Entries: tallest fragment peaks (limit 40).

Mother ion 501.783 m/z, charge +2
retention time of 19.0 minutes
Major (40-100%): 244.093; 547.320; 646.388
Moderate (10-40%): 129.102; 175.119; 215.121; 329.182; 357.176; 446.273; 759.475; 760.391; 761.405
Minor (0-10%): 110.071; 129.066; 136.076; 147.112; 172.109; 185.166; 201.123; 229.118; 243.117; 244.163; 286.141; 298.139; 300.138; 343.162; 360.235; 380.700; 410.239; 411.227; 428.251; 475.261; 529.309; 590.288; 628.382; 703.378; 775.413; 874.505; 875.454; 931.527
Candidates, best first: {"AGDLVTGTIR": "99%"}
Modifications: none | Formula: C42H75N13O15 | Monoisotopic mass: 1001.5506 Da | Matched intensity: 65% | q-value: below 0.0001 | From protein: Transcription termination/antitermination protein NusA (nusA, B2UQQ4) | Protein's organism: Akkermansia muciniphila | Order taken from the database: G7-I9
Peak assignments: 129.07 -> b2, 175.12 -> y1, 201.12 -> internal VT, 229.12 -> internal DL, 244.09 -> b3, 286.14 -> internal GDL, 329.18 -> a4, 357.18 -> b4, 446.27 -> y4, 529.31 -> y5-H2O, 547.32 -> y5, 628.38 -> y6-H2O, 646.39 -> y6, 759.48 -> y7, 874.51 -> y8, 931.53 -> y9

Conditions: This sample is of Akkermansia muciniphila ATCC BAA-835 origin. The sample: strain: MucT (ATCC BAA-835); material: cells; medium: basal medium; treatment: vehicle control; time: 21 h. Proteins were digested with trypsin. Mass spectrometer: Orbitrap Exploris 480. Fragmentation method: HCD.